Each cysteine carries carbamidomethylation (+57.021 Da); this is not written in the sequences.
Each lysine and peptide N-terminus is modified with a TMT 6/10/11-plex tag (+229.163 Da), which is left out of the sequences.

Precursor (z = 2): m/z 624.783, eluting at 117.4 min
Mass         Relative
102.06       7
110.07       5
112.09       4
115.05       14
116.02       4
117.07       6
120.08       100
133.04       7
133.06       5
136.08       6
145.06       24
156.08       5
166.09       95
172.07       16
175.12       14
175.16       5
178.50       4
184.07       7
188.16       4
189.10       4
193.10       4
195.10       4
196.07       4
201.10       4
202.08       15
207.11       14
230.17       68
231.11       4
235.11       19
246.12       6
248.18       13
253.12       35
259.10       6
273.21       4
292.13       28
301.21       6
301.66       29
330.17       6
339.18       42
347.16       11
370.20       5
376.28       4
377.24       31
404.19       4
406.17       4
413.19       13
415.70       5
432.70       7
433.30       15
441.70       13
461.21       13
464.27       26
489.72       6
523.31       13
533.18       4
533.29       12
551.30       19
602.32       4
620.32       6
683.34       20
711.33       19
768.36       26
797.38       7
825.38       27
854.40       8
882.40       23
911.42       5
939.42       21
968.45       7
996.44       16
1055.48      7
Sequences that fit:
1. FSSCGGGGGSF (99%)
PTMs: only the fixed ones
Elemental formula: C50[13C]4H78N13[15N]O18S
Calculated mass: 1247.5444 Da
Species: Homo sapiens
Peptide ends: one end was not made by the enzyme
Ion assignments:
mz,ion
120.08,imm F
166.09,y(1)+
230.17,cleaved tag
253.12,y(2)+
377.24,b(1)+
292.13,y(3)-H2O+
825.38,b(6)+
768.36,b(5)+
464.27,b(2)+
145.06,int(GS)
882.40,b(7)+
939.42,b(8)+
683.34,a(4)+
235.11,y(2)-H2O+
551.30,b(3)+
711.33,b(4)+
996.44,b(9)+
172.07,int(GGG)
202.08,int(GGS)
115.05,int(GG)
523.31,a(3)+
533.29,b(3)-H2O+
854.40,a(7)+
968.45,a(9)+
184.07,int(GGS-H2O)
797.38,a(6)+
133.04,imm C(cam)
259.10,int(GGGS)
117.07,int(GS-CO)
911.42,a(8)+
406.17,y(5)-H2O+

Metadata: Organism of origin: Mus musculus. Conditions of this sample: material: pancreatic islets; extract: acyl-RAC palmitoylated protein enrichment. The sample was digested using trypsin. The measurements were made on Q Exactive HF.